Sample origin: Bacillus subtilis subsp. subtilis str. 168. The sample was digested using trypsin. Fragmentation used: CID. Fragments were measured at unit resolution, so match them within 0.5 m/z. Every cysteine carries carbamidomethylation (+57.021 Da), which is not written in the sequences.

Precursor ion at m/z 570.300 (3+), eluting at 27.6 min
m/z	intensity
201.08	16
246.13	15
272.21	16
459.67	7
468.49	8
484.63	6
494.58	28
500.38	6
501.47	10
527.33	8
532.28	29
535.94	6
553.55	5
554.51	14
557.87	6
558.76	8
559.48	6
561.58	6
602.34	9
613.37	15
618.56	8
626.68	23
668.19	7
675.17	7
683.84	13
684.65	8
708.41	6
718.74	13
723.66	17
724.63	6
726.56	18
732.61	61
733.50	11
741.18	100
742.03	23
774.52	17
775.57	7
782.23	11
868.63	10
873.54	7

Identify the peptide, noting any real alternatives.
DINDHLKVGDQVEVK (0.99)

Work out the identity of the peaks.
246.13 [y2] | 602.34 [y5] | 774.52 [y7] | 873.54 [y8] | 501.47 [y9^2+] | 557.87 [y10^2+] | 626.68 [y11^2+] | 683.84 [y12^2+] | 741.18 [y13^2+] | 494.58 [y13^3+] | 532.28 [y14^3+] | 708.41 [b6] | 468.49 [b8^2+] | 554.51 [b10^2+] | 618.56 [b11^2+] | 732.61 [b13^2+] | 782.23 [b14^2+] | 201.08 [a2] | 775.57 [y7 isotope]

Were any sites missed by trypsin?
Missed cleavage count: 1; located after K7.